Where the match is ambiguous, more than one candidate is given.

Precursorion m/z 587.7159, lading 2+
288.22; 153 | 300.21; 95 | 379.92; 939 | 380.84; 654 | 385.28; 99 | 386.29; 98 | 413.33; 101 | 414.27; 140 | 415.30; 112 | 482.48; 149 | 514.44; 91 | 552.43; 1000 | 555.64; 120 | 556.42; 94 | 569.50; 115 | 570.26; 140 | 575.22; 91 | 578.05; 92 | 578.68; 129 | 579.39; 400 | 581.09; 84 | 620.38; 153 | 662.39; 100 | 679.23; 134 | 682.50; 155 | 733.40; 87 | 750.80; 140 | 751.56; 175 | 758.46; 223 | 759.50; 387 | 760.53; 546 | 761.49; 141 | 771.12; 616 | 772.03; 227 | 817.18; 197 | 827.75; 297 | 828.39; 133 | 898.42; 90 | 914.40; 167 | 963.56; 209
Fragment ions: 914.40 is y(8), 578.68 is p-H2O++, 300.21 is b(3)-H2O
Candidate: MEGGMEDMM[Oxidation]K [20%]; or MEGGM[Oxidation]EDMMK [20%]; or MEGGMEDM[Oxidation]MK [15%]
Same sequence; the site is what is uncertain.
Precursor neutral mass: 1173.417 Da

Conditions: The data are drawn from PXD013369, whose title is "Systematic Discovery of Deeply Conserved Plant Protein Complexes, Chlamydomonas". The sample analysed here came from Chlamydomonas reinhardtii. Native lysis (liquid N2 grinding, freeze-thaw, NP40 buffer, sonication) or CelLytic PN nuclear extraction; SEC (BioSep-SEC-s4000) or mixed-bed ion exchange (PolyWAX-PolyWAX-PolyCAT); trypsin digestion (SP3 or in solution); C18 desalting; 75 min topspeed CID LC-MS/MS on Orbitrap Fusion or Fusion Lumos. The protease here was trypsin. Fragment masses are of low resolution, good to about 0.5 m/z.